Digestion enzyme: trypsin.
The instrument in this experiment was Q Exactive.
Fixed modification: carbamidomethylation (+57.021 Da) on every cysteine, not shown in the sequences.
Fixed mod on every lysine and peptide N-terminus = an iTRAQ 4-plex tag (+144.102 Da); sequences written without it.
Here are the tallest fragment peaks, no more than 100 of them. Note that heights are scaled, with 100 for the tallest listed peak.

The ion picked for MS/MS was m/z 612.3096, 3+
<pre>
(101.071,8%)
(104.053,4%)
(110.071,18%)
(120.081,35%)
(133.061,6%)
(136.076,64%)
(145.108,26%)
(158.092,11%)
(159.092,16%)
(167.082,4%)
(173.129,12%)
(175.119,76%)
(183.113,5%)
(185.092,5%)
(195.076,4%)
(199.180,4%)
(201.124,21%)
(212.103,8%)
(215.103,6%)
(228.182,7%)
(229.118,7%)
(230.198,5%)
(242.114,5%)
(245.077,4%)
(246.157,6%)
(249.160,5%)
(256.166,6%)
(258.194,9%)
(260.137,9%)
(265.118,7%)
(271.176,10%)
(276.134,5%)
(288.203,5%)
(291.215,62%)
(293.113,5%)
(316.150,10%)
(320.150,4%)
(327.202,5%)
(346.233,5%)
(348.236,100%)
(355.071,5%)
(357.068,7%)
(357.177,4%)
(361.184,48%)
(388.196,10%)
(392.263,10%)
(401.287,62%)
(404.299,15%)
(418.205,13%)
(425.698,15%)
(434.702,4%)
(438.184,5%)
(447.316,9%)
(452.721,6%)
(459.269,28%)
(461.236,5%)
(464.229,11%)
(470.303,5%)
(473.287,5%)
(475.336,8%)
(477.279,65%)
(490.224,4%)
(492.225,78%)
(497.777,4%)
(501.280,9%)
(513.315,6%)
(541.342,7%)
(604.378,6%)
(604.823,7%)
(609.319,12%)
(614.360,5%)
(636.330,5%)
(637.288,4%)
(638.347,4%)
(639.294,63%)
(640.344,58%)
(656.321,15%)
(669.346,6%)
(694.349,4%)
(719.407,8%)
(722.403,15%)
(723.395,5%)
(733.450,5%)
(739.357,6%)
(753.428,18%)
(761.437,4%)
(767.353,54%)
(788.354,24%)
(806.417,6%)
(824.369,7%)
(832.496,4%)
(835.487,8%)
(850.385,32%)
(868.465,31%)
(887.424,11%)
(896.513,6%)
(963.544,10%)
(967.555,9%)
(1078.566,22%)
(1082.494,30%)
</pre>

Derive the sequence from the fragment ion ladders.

A neutral mass of 1833.907 Da follows from the precursor at m/z 612.3096 with charge 3+.

The y series goes from the C-terminus, and its starting value is water plus a proton (19.018):
y1 291.215: +272.197 = K(+144.10)
y2 348.236: +57.021 = G
y3 477.279: +129.043 = E
y4 640.344: +163.065 = Y
y5 753.428: +113.084 = L/I
Spacing between the final y ion and MH+: 1081.49 = a gap, not read here

b ions: N-terminus first, starting mass one proton (1.007):
b1 246.157: +245.150 = T with the terminal +144.10
b2 361.184: +115.027 = D
b3 492.225: +131.041 = M
b4 639.294: +147.069 = F
b5 767.353: +128.059 = Q
b(n) 1082.494: +315.141 = possibly E + W

Result: TDMFQ[315.141 Da]LYEGK, incomplete where a mass is shown. L is written for L/I.

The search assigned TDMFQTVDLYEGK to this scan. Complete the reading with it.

315.141 = TVD (calculated 315.143)
Whole peptide: calculated 1833.906 Da, measured 1833.907.

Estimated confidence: secure
Matched peaks: 101.071 is imm(Q); 104.053 is imm(M); 120.081 is imm(F); 136.076 is imm(Y); 145.108 is intact tag; 173.129 is internal-TV-CO; 183.113 is internal-TV-H2O; 201.124 is internal-TV; 215.103 is internal-VD; 229.118 is internal-DL; 246.157 is b_1; 265.118 is internal-YE-CO; 276.134 is internal-FQ; 291.215 is y_1; 293.113 is internal-YE; 316.150 is internal-TVD; 348.236 is y_2; 361.184 is b_2; 459.269 is y_3-H2O; 464.229 is a_3; 477.279 is y_3; 492.225 is b_3; 639.294 is b_4; 640.344 is y_4; 739.357 is a_5; 753.428 is y_5; 767.353 is b_5; 850.385 is b_6-H2O; 1082.494 is b_8